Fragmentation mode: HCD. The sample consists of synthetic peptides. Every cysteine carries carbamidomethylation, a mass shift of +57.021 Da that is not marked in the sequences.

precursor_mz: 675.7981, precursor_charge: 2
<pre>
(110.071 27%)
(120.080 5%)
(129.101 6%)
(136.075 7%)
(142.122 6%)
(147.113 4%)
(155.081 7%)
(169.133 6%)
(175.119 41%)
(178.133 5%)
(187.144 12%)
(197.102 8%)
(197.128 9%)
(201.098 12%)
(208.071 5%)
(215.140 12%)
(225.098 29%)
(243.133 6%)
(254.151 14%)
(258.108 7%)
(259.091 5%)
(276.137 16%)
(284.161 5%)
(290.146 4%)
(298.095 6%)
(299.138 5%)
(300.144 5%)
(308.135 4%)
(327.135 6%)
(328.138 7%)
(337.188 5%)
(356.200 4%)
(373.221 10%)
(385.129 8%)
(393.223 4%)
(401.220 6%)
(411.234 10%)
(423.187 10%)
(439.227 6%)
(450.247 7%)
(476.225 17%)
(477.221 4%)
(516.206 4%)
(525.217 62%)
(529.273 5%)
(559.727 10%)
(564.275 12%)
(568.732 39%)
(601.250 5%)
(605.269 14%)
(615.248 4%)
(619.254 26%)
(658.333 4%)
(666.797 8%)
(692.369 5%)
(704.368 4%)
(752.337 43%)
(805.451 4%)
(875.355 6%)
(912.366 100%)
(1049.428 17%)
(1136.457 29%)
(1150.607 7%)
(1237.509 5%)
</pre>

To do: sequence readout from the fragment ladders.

Precursor m/z 675.7981 at 2+ works out to 1349.582 Da neutral mass.

The y ladder begins at 19.018 (water plus a proton) and is read from the C-terminus:
y1 175.119: +156.101 = R
y2 290.146: +115.027 = D
y3 476.225: +186.079 = W
y4 605.269: +129.044 = E
y5 752.337: +147.068 = F
y6 912.366: +160.029 = C(+57.02)
y7 1049.428: +137.062 = H
y8 1136.457: +87.029 = S
y9 1237.509: +101.052 = T
Last y ion to whole peptide (MH+): 113.08 = L/I

Beginning at a proton (1.007), read the b ions from the N-terminus:
b2 215.140: +214.133 = possibly L/I + T
b4 439.227: +224.087 = possibly H + S

LTSHCFEWDR is the matched peptide, and its calculated mass is 1349.582 Da. The ladders do not distinguish L from I.

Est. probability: 99%
Peak assignments: y1 175.119; y2 290.146; y3 476.225; y4 605.269; y5 752.337; y6 912.366; y7 1049.428; y7^2 525.217; y8 1136.457; y8^2 568.732; y9 1237.509; y9^2 619.254; b2 215.140; b4 439.227; y7-18^2 516.206; y8-18^2 559.727; b2-18 197.128; b3-18 284.161; a2 187.144; a4 411.234; precursor-18^2 666.797; int(SH-28) 197.102; int(SH) 225.098; int(HC) 298.095; int(SHC) 385.129; imm(H) 110.071; imm(F) 120.080